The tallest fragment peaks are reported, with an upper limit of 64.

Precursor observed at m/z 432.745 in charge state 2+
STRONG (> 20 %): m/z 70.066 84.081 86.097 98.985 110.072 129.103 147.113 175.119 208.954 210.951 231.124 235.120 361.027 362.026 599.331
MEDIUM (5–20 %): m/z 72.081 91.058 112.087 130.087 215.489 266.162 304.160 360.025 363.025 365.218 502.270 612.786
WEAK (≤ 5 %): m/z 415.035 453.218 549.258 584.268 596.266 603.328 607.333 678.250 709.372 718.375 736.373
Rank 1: KHPHFAK
Conf.: fairly confident
Runners-up: n/a
Monoisotopic mass: 863.4766 Da
Explained intensity: 40%
Cleavages seen: 3 of 6
Taxon: Mus musculus
Observed mass: 863.475 Da
Stretches of unproven order: K1-H2, P3-H4, F5-A6
Assigned peaks: 129.103 -> y1-H2O, 84.081 -> imm. K-NH3, 110.072 -> imm. H, 599.331 -> y5, 147.113 -> y1, 70.066 -> imm. P, 130.087 -> y1-NH3, 266.162 -> b2, 365.218 -> y3, 718.375 -> b6

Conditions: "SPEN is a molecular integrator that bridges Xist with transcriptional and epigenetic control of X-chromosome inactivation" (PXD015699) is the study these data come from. The sample was sourced from Mus musculus. Recorded for this sample: material: nuclear extract; extract: GFP-trap immunoprecipitate. Digestion was done with trypsin. MS2 spectra: HCD, acquired on Q Exactive HF-X.